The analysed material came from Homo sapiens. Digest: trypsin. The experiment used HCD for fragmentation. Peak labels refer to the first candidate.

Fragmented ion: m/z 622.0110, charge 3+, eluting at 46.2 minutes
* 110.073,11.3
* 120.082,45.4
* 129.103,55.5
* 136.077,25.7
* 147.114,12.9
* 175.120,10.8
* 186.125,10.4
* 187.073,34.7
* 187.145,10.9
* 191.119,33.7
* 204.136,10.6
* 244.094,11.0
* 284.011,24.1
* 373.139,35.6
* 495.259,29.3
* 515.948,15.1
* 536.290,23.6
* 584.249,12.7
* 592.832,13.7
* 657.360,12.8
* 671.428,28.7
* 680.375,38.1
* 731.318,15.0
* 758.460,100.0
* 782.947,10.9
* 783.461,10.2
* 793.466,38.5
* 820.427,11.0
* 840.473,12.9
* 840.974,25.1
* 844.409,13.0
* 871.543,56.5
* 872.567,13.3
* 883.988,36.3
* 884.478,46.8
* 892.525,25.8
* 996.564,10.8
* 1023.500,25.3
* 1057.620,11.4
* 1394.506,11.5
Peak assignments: 147.114 -> y1 +K | 204.136 -> y2 +G | 495.259 -> y5 +GSF | 680.375 -> y7 +GK | 793.466 -> y8 +I | 892.525 -> y9 +V | 782.947 -> y14^2 | 840.473 -> y15^2 +D | 883.988 -> y16^2 +S | 584.249 -> b5 | 731.318 -> b6 +F | 844.409 -> b7 +L | 536.290 -> b9^2 +KV | 592.832 -> b10^2 +I | 129.103 -> y1-18 | 186.125 -> y2-18 | 110.073 -> H immonium | 120.082 -> F immonium | 840.974 -> y15^2 13C
Possible peptides:
1) PSDFHFLKVIGKGSFGK: 99%
Calculated mass: 1863.0043 Da
Intensity explained: 45%
Backbone bonds with an ion: 12 of 16
Precursor neutral mass: 1863.011 Da